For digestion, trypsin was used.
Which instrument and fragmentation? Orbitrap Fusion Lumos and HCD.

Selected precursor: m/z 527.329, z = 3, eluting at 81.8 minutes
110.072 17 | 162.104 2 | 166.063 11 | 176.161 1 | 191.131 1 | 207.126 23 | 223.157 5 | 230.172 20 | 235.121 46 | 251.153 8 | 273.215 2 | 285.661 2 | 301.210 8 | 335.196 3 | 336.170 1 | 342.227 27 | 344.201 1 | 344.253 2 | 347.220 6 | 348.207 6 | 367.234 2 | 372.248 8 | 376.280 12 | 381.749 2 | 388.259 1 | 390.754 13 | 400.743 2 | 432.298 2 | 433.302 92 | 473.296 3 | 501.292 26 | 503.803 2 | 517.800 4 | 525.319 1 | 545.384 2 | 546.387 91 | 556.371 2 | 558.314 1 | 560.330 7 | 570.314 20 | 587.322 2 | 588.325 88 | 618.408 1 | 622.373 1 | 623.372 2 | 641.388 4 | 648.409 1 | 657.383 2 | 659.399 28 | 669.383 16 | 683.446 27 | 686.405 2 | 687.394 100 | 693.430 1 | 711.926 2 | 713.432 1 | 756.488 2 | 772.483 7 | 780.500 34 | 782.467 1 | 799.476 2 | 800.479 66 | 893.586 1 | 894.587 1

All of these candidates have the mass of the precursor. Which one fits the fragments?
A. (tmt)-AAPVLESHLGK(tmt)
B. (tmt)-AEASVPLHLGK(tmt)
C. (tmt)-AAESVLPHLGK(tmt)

Candidate C.

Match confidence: 99%
Marked peaks:
mz,ion
110.072,H immonium
207.126,int(PH-CO)
223.157,int(HL-CO)
230.172,cleaved tag
235.121,int(PH)
251.153,int(HL)
273.215,a1
301.210,b1
342.227,y4^2
344.253,a2
348.207,int(LPH)
372.248,b2
376.280,y1
390.754,y5^2
433.302,y2
473.296,a3
501.292,b3
517.800,b8^2
546.387,y3
560.330,a4
570.314,b4-H2O
588.325,b4
659.399,a5
669.383,b5-H2O
683.446,y4
687.394,b5
772.483,a6
780.500,y5
782.467,b6-H2O
800.479,b6
893.586,y6
894.587,y6 iso1